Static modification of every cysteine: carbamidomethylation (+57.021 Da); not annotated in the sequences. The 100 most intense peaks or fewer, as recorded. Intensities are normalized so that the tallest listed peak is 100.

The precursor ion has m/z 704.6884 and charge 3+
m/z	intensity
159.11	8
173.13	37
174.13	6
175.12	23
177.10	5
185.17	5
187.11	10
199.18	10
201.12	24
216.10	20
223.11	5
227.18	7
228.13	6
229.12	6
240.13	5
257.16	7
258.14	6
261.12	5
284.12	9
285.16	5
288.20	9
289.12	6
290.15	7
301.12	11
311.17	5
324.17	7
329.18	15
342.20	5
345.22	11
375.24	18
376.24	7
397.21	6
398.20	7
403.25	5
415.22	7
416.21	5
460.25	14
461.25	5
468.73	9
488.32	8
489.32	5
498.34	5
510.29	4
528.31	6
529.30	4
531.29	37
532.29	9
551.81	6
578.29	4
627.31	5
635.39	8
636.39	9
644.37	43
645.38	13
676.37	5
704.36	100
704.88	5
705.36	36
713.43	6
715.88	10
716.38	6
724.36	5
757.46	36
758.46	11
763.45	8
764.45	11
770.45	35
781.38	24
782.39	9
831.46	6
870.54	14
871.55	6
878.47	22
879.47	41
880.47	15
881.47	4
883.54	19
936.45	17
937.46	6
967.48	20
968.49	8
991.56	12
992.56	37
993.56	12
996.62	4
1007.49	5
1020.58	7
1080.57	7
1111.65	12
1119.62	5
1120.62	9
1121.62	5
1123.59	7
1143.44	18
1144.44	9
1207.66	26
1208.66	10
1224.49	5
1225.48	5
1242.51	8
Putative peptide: LNTEGDDS[+27.9949]PADVLILADVAR (more likely than not, 80%)
Measured neutral mass: 2111.043 Da
Assigned peaks: 175.12: y1, 228.13: b2, 284.12: S[+27.9949]PA internal, 311.17: b3-H2O, 329.18: b3, 345.22: y3, 460.25: y4, 461.25: y4 13C, 531.29: y5, 532.29: y5 13C, 644.37: y6, 645.38: y6 13C, 757.46: y7, 758.46: y7 13C, 870.54: y8, 871.55: y8 13C, 1143.44: b11, 1144.44: b11 13C, 1225.48: b12-NH3, 1242.51: b12

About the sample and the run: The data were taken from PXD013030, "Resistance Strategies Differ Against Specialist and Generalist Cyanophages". Recorded for this sample: organism: Synechococcus; treatment: cyanophage infection. Peptides were generated by digestion with trypsin. How were the spectra acquired? On Q Exactive, using HCD.